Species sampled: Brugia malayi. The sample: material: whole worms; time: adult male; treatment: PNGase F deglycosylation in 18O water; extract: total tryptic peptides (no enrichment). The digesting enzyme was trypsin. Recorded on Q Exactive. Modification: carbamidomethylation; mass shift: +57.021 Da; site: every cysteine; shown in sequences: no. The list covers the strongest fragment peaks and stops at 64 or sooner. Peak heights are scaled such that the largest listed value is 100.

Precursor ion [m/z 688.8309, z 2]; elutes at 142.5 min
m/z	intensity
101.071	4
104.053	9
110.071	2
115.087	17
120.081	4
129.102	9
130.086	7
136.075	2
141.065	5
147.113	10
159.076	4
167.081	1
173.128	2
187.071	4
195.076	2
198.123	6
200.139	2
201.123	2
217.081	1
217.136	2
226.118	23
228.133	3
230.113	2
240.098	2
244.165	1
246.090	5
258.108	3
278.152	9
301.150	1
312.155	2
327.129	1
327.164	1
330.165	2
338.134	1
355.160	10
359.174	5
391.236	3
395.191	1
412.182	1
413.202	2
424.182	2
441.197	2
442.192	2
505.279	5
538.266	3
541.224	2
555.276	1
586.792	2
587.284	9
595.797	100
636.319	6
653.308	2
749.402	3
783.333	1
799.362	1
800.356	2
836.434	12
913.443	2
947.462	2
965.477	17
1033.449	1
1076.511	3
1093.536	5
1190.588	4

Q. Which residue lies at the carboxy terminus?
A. Residue: lysine (K).

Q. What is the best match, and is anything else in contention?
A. ADPQESLMNLMK
Estimated confidence: 0.99

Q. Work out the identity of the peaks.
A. immonium Q at 101.071, immonium M at 104.053, y1-H2O at 129.102, y1-NH3 at 130.086, y1 at 147.113, a2 at 159.076, int. SL-CO at 173.128, b2 at 187.071, int. PQ-CO at 198.123, int. NL-CO at 200.139, int. SL at 201.123, int. ES at 217.081, int. PQ at 226.118, int. NL at 228.133, int. QE-CO at 230.113, int. QE-H2O at 240.098, int. MN at 246.090, int. QE at 258.108, y2 at 278.152, int. ESL-H2O at 312.155, int. ESL at 330.165, int. PQE at 355.160, int. LMN at 359.174, y3 at 391.236, b4 at 412.182, int. PQES at 442.192, y4 at 505.279, y9-H2O(2+) at 538.266, b5 at 541.224, int. PQESL at 555.276, y10-H2O(2+) at 586.792, y10-NH3(2+) at 587.284, y10(2+) at 595.797, y5 at 636.319, y11(2+) at 653.308, y6 at 749.402, y7 at 836.434, y8-H2O at 947.462, y8 at 965.477, y9-NH3 at 1076.511, y9 at 1093.536, y10 at 1190.588

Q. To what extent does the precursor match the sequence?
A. The calculated m/z equals 688.8311; accordingly, the error equals -0.2 ppm.

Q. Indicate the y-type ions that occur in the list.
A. y1, y2, y3, y4, y5, y6, y7, y8, y9, y10 and y11.

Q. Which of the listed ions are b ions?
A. b2, b4 and b5.